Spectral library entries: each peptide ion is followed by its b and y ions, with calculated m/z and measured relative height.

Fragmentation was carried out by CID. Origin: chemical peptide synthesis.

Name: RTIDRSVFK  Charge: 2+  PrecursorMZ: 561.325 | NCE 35
486.267 100% [b_4],
636.383 71% [y_5],
488.272 50% [b_8^2],
480.282 23% [y_4],
414.738 15% [b_7^2],
294.181 8% [y_2],
321.688 8% [b_5^2],
365.204 8% [b_6^2],
965.541 8% [y_8],
975.537 8% [b_8],
483.274 6% [y_8^2],
642.368 6% [b_5],
371.240 4% [b_3],
393.250 4% [y_3],
432.751 4% [y_7^2],
729.400 4% [b_6],
864.494 4% [y_7],
258.156 2% [b_2],
751.410 2% [y_6]

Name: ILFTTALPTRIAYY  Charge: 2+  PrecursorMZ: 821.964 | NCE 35
883.467 100% [y_7],
731.427 72% [b_13^2],
1298.783 40% [b_12],
760.460 29% [b_7],
996.551 29% [y_8],
345.145 18% [y_2],
647.376 17% [b_6],
649.895 12% [b_12^2],
1067.588 12% [y_9],
1227.746 10% [b_11],
1114.662 9% [b_10],
614.377 6% [b_11^2],
708.880 5% [y_12^2],
1168.636 5% [y_10],
685.367 4% [y_5],
1269.684 4% [y_11],
416.182 3% [y_3],
529.266 3% [y_4],
534.298 3% [y_9^2],
576.339 3% [b_5],
1416.752 3% [y_12],
584.822 2% [y_10^2],
765.422 2% [y_13^2],
786.414 2% [y_6],
1461.846 2% [b_13],
475.292 1% [b_4],
498.779 1% [y_8^2],
557.835 1% [b_10^2],
958.561 1% [b_9]

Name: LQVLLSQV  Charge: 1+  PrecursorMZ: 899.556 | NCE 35
782.477 100% [b_7],
567.386 47% [b_5],
654.419 36% [b_6],
454.302 20% [b_4],
658.413 18% [y_6],
559.345 12% [y_5],
341.218 9% [b_3],
446.261 7% [y_4],
333.177 2% [y_3],
786.472 2% [y_7]

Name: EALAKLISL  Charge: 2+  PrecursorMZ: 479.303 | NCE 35
219.134 100% [y_2],
573.397 44% [y_5],
644.434 24% [y_6],
379.263 16% [y_7^2],
739.471 16% [b_7],
201.087 15% [b_2],
757.518 13% [y_7],
445.302 12% [y_4],
332.218 9% [y_3],
826.503 7% [b_8],
314.171 5% [b_3],
413.755 5% [b_8^2],
385.208 3% [b_4],
513.303 3% [b_5],
626.387 3% [b_6],
414.781 1% [y_8^2]

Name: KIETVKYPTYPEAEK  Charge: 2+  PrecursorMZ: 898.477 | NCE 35
934.452 100% [y_8],
1097.515 82% [y_9],
1225.610 54% [y_10],
862.503 38% [b_7],
1223.667 35% [b_10],
573.288 34% [y_5],
834.430 34% [y_14^2],
571.345 26% [b_5],
699.440 21% [b_6],
777.888 18% [y_13^2],
825.425 18% [b_14^2],
1425.726 13% [y_12],
1324.678 11% [y_11],
736.351 9% [y_6],
1449.762 6% [b_12],
347.193 5% [y_3],
837.399 5% [y_7],
1554.769 5% [y_13],
371.229 4% [b_3],
1060.604 4% [b_9],
1520.800 4% [b_13],
760.903 3% [b_13^2],
472.277 2% [b_4],
713.367 2% [y_12^2],
1649.842 2% [b_14],
662.843 1% [y_11^2],
959.556 1% [b_8]

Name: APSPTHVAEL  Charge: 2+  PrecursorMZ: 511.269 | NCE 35
445.722 100% [b_9^2],
475.751 52% [y_9^2],
761.394 32% [b_8],
853.441 24% [y_8],
890.437 24% [b_9],
766.409 22% [y_7],
690.357 19% [b_7],
427.224 16% [y_8^2],
431.250 11% [y_4],
256.129 9% [b_3],
454.230 9% [b_5],
353.182 8% [b_4],
261.145 7% [y_2],
591.289 7% [b_6],
169.097 6% [b_2],
332.182 6% [y_3],
345.682 5% [b_7^2],
381.201 4% [b_8^2],
568.309 4% [y_5],
383.708 1% [y_7^2],
669.357 1% [y_6]

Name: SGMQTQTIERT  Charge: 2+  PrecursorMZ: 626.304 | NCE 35
566.774 100% [b_10^2],
848.447 44% [y_7],
405.209 38% [y_3],
976.440 27% [b_9],
747.400 23% [y_6],
276.167 21% [y_2],
619.341 20% [y_5],
518.293 19% [y_4],
554.277 15% [y_9^2],
847.398 12% [b_8],
404.160 10% [b_4],
505.208 7% [b_5],
734.314 6% [b_7],
633.266 2% [b_6],
582.788 1% [y_10^2]

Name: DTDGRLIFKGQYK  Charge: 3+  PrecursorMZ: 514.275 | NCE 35
662.872 100% [y_11^2],
495.256 86% [y_4],
605.359 59% [y_10^2],
771.400 52% [b_7],
770.420 37% [y_6],
623.351 30% [y_5],
918.468 27% [b_8],
658.315 23% [b_6],
385.713 20% [y_6^2],
442.255 18% [y_7^2],
217.082 12% [b_2],
697.857 12% [b_12^2],
386.203 11% [b_7^2],
713.396 11% [y_12^2],
310.176 7% [y_2],
312.179 7% [y_5^2],
498.797 7% [y_8^2],
438.235 5% [y_3],
459.738 5% [b_8^2],
545.231 5% [b_5],
576.848 5% [y_9^2],
616.325 5% [b_11^2],
329.661 4% [b_6^2],
332.109 4% [b_3],
523.785 4% [b_9^2],
147.113 2% [y_1],
552.296 2% [b_10^2]